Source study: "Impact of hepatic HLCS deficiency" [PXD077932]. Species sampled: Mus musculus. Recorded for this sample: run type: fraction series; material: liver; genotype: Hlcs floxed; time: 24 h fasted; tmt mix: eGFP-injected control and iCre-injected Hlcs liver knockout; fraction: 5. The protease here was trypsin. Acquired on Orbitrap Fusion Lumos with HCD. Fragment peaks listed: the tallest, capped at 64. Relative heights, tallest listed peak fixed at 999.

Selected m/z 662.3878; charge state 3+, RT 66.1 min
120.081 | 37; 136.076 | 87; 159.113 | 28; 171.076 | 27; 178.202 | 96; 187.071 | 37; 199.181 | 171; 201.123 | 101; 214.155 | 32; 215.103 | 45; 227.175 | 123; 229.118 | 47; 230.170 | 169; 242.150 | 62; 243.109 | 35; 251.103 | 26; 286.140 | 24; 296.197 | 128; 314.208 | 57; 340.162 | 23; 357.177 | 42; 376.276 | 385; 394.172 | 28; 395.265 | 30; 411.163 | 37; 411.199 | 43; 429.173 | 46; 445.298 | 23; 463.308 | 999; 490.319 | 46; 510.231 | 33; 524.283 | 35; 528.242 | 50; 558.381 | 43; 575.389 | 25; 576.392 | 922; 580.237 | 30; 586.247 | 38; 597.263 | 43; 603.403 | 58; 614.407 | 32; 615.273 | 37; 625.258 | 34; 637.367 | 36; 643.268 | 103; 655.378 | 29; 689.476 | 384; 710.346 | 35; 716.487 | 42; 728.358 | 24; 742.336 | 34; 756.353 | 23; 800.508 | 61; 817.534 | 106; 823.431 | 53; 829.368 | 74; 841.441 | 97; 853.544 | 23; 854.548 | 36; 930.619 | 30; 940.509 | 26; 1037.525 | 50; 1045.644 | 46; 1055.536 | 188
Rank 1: ILSVGGGAGEVDLQILSK[TMT6plex]
Reliability: very high
Formula: C85[13C]4H154N21[15N]O28 | Intensity explained: 77% | Bond coverage: 11 of 17 | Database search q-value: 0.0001 | Protein's organism: Mus musculus | Neutral mass: 1984.142 Da | Stretches of unproven order: V4-A8, G9-E10
Annotation:
mz,ion
463.308,y(2)
576.392,y(3)
376.276,y(1)
689.476,y(4)
1055.536,b(12)
199.181,a(2)
230.170,tag ion
296.197,b(3)-H2O
227.175,b(2)
817.534,y(5)
201.123,int. LS
841.441,b(10)
242.150,int. LQ
800.508,y(5)-NH3
314.208,b(3)
823.431,b(10)-H2O
1037.525,b(12)-H2O
229.118,int. EV
1045.644,y(7)
215.103,int. VD
558.381,y(3)-H2O
357.177,int. DLQ
187.071,int. GE
637.367,b(8)-H2O
243.109,int. GGGA
214.155,int. LQ-CO
395.265,b(4)-H2O
930.619,y(6)
655.378,b(8)
940.509,b(11)
286.140,int. GEV
445.298,y(2)-H2O